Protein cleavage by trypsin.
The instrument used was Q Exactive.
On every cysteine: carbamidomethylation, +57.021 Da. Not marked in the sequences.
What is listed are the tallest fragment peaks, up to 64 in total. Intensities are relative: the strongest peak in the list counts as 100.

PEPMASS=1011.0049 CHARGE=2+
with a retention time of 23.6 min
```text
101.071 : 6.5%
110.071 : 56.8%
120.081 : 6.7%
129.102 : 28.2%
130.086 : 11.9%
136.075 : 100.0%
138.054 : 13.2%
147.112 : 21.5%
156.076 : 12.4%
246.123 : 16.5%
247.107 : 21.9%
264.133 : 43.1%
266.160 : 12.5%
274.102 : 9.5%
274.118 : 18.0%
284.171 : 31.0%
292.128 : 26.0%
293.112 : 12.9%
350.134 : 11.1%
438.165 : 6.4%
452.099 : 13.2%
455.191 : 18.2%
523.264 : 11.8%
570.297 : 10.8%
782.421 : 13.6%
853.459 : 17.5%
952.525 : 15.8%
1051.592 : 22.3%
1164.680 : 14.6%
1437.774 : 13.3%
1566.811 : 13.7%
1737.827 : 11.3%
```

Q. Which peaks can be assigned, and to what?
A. 147.112 y1+, 284.171 y2+, 782.421 y7+, 853.459 y8+, 952.525 y9+, 1051.592 y10+, 1164.680 y11+, 1437.774 y14+, 1566.811 y15+, 292.128 b2+, 455.191 b3+, 1737.827 b16+, 129.102 y1-H2O+, 130.086 y1-NH3+, 266.160 y2-H2O+, 274.118 b2-H2O+, 438.165 b3-NH3+, 101.071 a1+, 264.133 a2+, 274.102 EGS internal, 293.112 YE internal, 350.134 YEG internal, 110.071 H immonium, 136.075 Y immonium

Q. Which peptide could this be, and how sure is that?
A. QYYEGSEIVVAGRVADHK
Posterior probability: 99%

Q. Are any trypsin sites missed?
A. Missed after R13; count 1.